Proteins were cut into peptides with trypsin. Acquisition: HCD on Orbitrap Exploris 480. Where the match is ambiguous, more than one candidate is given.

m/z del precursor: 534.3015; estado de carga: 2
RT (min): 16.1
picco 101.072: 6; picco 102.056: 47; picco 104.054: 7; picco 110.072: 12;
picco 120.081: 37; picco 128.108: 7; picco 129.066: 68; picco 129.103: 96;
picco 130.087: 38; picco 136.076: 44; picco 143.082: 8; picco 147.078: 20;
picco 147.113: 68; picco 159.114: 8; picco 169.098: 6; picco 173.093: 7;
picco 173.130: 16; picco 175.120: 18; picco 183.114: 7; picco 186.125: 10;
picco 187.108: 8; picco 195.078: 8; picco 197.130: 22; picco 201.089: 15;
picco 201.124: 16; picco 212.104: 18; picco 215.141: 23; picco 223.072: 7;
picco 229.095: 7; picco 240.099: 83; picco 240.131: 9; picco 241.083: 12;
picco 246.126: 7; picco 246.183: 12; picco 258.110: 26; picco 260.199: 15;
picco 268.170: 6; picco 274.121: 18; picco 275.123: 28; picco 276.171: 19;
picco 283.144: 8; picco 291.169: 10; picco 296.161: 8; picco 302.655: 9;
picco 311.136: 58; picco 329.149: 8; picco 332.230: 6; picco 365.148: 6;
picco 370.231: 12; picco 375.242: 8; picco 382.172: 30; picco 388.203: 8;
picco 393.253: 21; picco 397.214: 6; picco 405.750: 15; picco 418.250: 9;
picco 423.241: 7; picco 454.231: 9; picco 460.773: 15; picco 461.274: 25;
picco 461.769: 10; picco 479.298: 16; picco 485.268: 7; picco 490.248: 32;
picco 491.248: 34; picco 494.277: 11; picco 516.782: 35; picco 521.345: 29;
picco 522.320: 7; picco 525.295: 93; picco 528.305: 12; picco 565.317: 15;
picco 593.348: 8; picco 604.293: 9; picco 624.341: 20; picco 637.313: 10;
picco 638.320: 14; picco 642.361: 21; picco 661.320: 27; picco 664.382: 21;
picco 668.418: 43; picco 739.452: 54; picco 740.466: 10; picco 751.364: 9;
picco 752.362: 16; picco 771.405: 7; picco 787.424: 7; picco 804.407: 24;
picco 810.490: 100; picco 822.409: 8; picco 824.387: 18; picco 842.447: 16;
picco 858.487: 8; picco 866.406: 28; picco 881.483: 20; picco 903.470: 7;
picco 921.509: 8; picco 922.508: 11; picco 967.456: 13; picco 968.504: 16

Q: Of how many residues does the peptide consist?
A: The peptide is 9 residues long.

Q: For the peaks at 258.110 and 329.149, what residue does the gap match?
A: The two peaks differ by 71.039; this matches alanine (A), residue mass 71.037.

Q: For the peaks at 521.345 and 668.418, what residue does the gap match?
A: Gap 147.073: phenylalanine (F), residue mass 147.068.

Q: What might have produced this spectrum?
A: EQAAFKFVK
Estimated probability: 0.99

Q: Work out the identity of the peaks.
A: y1 (147.113), y2 (246.183), y3 (393.253), y4 (521.345), y5 (668.418), y6 (739.452), y6++ (370.231), y7 (810.490), y7++ (405.750), b2 (258.110), b3 (329.149), b7 (822.409), y1-H2O (129.103), y1-NH3 (130.087), y3-H2O (375.242), y8-NH3++ (461.274), b2-H2O (240.099), b2-NH3 (241.083), b3-H2O (311.136), b4-H2O (382.172), b7-H2O (804.407), b8-H2O (903.470), a1 (102.056), prec-H2O++ (525.295), int. AA (143.082), int. FK (276.171), int. AAFK (418.250), int. FKF (423.241), int. AFKF (494.277), immonium Q (101.072), immonium F (120.081)